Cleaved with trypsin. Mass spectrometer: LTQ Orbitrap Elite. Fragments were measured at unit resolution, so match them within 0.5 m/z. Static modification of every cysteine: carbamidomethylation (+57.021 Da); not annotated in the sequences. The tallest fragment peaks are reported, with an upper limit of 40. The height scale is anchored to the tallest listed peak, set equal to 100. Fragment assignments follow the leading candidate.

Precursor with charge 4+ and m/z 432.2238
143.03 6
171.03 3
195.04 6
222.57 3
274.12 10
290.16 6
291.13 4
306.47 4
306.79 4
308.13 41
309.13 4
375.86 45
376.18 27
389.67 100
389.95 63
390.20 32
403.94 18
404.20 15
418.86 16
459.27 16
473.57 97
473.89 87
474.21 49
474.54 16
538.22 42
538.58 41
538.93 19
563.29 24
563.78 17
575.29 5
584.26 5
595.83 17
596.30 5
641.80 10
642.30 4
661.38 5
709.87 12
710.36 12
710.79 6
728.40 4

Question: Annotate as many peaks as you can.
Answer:
274.12	y2 +VR
222.57	y4 2+ +AV
459.27	y8 2+
306.79	y8 3+
595.83	y10 2+ +SW
661.38	y11 2+ +M
709.87	y12 2+ +P
538.58	y14 3+ +GH
171.03	b2 +IG
308.13	b3 +H
474.21	b8 2+
641.80	b11 2+ +QAH
563.29	y5-H2O
290.16	b3-H2O
143.03	a2

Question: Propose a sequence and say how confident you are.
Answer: IGHPMSWHQAHAVVR
Conf.: very strong

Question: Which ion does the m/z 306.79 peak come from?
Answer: That's y8 3+ at m/z 306.79, in other words the last 8 residues (HQAHAVVR), charge 3+.

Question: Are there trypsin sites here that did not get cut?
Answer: Count: 0.